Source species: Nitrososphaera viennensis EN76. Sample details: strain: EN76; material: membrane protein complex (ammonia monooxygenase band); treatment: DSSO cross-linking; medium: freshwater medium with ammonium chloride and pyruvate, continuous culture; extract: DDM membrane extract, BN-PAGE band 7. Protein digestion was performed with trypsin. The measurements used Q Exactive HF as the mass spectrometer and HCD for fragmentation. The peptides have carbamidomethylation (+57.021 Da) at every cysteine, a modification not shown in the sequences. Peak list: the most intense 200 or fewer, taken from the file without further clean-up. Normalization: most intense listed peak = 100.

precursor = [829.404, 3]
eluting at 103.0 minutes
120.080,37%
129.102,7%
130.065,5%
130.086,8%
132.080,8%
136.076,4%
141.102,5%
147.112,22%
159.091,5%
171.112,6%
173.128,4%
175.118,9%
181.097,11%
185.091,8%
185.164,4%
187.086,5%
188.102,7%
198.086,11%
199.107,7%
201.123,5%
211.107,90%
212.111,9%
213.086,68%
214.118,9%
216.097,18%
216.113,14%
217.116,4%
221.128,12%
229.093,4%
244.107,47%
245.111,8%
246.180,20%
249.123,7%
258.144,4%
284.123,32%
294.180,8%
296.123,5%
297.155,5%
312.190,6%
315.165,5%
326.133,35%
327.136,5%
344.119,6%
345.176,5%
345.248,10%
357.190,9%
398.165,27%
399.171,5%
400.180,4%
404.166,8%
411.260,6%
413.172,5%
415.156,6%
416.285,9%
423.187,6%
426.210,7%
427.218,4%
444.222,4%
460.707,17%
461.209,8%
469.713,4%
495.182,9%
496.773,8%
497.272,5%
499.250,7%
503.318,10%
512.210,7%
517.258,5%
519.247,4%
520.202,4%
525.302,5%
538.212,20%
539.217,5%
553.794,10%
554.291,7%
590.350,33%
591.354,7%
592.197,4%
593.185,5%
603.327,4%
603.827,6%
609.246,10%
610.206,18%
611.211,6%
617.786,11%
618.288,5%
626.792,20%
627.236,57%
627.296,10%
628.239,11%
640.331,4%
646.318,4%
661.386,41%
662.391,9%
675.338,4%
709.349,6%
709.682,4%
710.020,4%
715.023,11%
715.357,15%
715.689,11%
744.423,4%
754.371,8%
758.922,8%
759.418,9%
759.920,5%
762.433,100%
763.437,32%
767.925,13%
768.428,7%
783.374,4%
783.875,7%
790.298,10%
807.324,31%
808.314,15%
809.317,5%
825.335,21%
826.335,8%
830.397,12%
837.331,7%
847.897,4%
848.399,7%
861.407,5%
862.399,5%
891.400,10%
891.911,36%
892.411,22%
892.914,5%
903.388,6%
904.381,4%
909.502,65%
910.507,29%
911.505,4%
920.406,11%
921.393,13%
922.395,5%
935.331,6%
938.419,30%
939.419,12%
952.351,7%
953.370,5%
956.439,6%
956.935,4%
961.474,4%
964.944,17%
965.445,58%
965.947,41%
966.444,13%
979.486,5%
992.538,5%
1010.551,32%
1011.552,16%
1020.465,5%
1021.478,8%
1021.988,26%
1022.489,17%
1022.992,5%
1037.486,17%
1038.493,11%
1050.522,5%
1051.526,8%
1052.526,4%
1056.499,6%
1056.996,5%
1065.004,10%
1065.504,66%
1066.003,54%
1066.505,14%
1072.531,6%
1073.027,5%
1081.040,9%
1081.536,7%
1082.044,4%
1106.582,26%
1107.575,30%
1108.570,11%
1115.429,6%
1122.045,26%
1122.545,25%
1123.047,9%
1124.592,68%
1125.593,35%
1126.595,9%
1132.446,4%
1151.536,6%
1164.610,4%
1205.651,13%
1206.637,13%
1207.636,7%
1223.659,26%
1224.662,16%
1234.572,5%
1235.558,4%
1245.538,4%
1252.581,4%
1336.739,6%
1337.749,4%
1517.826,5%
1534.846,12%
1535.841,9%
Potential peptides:
#1 IN[-17.0265]DPDANNDPTLVNTFTASSAVVK (0.75)
Observed mass: 2485.190 Da
Annotated peaks: 147.11 y1 | 246.18 y2 | 345.25 y3 | 173.13 y3++ | 416.29 y4 | 503.32 y5 | 590.35 y6 | 661.39 y7 | 762.43 y8 | 909.50 y9 | 1010.55 y10 | 1124.59 y11 | 1223.66 y12 | 1336.74 y13 | 1534.85 y15 | 767.93 y15++ | 1081.04 y21++ | 211.11 b2 | 326.13 b3 | 423.19 b4 | 538.21 b5 | 609.25 b6 | 837.33 b8 | 129.10 y1-H2O | 130.09 y1-NH3 | 744.42 y8-H2O | 992.54 y10-H2O | 496.77 y10-H2O++ | 1106.58 y11-H2O | 553.79 y11-H2O++ | 1205.65 y12-H2O | 1206.64 y12-NH3 | 603.33 y12-H2O++ | 1517.83 y15-NH3 | 758.92 y15-H2O++ | 759.42 y15-NH3++ | 1072.53 y21-NH3++ | 520.20 b5-H2O | 935.33 b9-NH3 | 1132.45 b11-H2O | 1245.54 b12-H2O | 171.11 internal AV | 181.10 internal PT-H2O | 185.09 internal DP-CO | 188.10 internal NT-CO | 198.09 internal NT-H2O | 199.11 internal PT | 213.09 internal DP | 214.12 internal VN | 216.10 internal NT | 221.13 internal TF-CO | 229.09 internal NN | 249.12 internal TF | 258.14 internal SAV | 284.12 internal PDA | 294.18 internal PTL-H2O | 297.16 internal VNT-H2O | 312.19 internal PTL | 315.17 internal VNT | 344.12 internal NND | 345.18 internal SSAV | 398.17 internal PDAN | 411.26 internal PTLV | 415.16 internal DANN | 427.22 internal DPTL | 512.21 internal PDANN | 525.30 internal PTLVN | 627.24 internal PDANND | 120.08 immonium F | 212.11 b2 iso1 | 327.14 b3 iso1 | 399.17 internal PDAN iso1 | 497.27 y10-H2O++ iso1 | 539.22 b5 iso1 | 554.29 y11-H2O++ iso1 | 591.35 y6 iso1 | 603.83 y12-H2O++ iso1 | 628.24 internal PDANND iso1 | 662.39 y7 iso1 | 759.92 y15-NH3++ iso1 | 763.44 y8 iso1 | 768.43 y15++ iso1 | 910.51 y9 iso1 | 911.51 y9 iso2 | 1011.55 y10 iso1 | 1073.03 y21-NH3++ iso1 | 1081.54 y21++ iso1 | 1082.04 y21++ iso2 | 1125.59 y11 iso1 | 1126.60 y11 iso2 | 1207.64 y12-NH3 iso1 | 1224.66 y12 iso1 | 1337.75 y13 iso1 | 1535.84 y15 iso1